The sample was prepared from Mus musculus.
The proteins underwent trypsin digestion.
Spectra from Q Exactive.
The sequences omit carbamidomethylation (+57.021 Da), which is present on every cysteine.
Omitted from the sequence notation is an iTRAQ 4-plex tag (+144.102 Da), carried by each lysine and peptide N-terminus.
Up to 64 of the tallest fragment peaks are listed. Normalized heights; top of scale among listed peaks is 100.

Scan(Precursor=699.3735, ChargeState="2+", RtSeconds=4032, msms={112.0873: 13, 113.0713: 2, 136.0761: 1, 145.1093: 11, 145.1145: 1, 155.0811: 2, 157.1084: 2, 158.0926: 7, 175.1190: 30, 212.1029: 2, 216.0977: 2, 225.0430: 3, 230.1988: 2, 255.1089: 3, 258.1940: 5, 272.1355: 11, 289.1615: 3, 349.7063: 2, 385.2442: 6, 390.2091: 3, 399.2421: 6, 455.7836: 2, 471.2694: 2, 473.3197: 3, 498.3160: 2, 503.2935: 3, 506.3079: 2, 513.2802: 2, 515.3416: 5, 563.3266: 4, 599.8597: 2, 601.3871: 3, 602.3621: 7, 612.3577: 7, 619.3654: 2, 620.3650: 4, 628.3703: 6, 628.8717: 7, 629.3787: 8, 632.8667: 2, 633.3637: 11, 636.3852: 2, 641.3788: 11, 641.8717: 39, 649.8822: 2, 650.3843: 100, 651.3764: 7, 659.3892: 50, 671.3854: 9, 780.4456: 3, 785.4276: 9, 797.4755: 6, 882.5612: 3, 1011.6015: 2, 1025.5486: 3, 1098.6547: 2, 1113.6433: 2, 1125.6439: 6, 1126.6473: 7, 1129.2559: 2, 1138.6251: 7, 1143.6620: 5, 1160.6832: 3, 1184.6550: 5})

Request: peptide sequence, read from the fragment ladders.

Since the precursor at m/z 699.3735 has charge 2+, its neutral mass is 1396.732 Da.

Stepping through the y ions from the C-terminus, beginning from water plus a proton (19.018):
y1 175.1190: +156.1012 = R
y2 289.1615: +114.0425 = N
y3 390.2091: +101.0476 = T
y4 503.2935: +113.0844 = L/I
y5 602.3621: +99.0686 = V
Interval from the last y ion to the full peptide (MH+): 795.38 = an open gap

Start at 1.007 (a proton) and follow the b series from the N-terminus:
b1 258.1940: +257.1867 = L/I with the terminal +144.10
b3 515.3416: +257.1476 = a gap that may be R + T (this step gives no order)
b4 629.3787: +114.0371 = N

From b 629.3787, y 602.3621 and the neutral mass: 167.01 = S(+79.97)

These steps get as far as L<gap 257.1476>NS(+79.97)VLTNR, leaving the gaps open. Each L may be isoleucine.

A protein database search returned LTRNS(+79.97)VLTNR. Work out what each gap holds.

TR weighs 257.149, for the gap of 257.1476.
Calculated mass 1396.731 Da; observed 1396.732 Da.

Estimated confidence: almost certain
Peak annotations: 175.1190 is y1 +R, 289.1615 is y2 +N, 390.2091 is y3 +T, 503.2935 is y4 +L, 602.3621 is y5 +V, 258.1940 is b1 +L, 515.3416 is b3 +TR, 629.3787 is b4 +N, 157.1084 is y1-H2O, 158.0926 is y1-NH3, 272.1355 is y2-NH3, 671.3854 is y6-H3PO4, 785.4276 is y7-H3PO4, 471.2694 is y8-H3PO4²⁺, 498.3160 is b3-NH3, 612.3577 is b4-NH3, 349.7063 is b5-H3PO4²⁺, 797.4755 is b6-H3PO4, 399.2421 is b6-H3PO4²⁺, 455.7836 is b7-H3PO4²⁺, 1011.6015 is b8-H3PO4, 506.3079 is b8-H3PO4²⁺, 1125.6439 is b9-H3PO4, 563.3266 is b9-H3PO4²⁺, 230.1988 is a1, 601.3871 is a4, 650.3843 is parent-H3PO4²⁺, 216.0977 is internal TN, 112.0873 is imm(R-NH3), 145.1093 is intact tag, 1126.6473 is b9-H3PO4 13C